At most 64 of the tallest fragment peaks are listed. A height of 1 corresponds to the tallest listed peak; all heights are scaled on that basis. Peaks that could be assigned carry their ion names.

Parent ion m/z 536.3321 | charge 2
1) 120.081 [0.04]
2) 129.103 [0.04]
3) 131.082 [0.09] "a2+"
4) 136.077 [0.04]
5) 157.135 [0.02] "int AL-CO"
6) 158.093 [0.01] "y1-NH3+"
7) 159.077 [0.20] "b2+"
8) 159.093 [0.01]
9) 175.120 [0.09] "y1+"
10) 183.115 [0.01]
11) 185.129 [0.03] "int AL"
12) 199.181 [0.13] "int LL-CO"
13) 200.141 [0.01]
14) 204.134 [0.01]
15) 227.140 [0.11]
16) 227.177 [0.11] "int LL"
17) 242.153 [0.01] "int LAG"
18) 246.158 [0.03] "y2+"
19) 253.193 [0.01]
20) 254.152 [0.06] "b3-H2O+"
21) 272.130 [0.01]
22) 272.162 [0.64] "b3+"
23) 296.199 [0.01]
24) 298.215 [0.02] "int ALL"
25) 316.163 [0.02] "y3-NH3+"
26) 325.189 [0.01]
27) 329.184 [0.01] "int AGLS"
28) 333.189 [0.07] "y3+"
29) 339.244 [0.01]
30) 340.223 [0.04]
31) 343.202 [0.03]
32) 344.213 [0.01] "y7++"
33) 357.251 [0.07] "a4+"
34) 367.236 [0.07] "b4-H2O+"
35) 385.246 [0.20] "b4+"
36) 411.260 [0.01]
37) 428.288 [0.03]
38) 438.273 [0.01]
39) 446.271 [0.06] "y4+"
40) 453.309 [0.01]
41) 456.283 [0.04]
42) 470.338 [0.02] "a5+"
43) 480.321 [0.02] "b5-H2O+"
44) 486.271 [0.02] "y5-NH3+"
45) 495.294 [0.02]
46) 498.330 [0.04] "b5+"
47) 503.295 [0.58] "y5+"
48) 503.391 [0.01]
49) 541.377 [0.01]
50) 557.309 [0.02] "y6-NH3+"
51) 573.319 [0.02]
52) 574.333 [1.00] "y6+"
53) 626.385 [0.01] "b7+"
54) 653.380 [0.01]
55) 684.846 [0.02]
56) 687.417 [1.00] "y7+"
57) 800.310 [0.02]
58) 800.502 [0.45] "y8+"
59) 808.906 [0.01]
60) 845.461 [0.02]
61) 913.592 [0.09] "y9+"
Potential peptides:
1. SALLLAGLSAR, 0.99
PTMs: none
Chemical formula: C47H86N14O14
Monoisotopic mass: 1070.6448 Da
Precursor error: +4.5 ppm
Explained intensity: 89%
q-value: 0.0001
Neutral mass: 1070.650 Da
Order not fixed by the main ion series: S1-A2

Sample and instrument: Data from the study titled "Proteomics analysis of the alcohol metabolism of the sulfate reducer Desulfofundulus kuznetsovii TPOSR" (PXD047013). The sample is from Desulfofundulus sp. TPOSR. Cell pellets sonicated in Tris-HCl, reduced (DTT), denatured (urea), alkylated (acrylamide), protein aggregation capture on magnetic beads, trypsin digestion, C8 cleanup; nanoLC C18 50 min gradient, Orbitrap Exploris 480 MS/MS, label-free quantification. Conditions of this sample: strain: TPOSR (DSM 110707); genome: GCF_011393055.1; material: cells; treatment: lactate (20 mM) as electron donor; time: mid-exponential phase. Proteins were subjected to digestion with trypsin. Data were collected with HCD fragmentation on Orbitrap Exploris 480.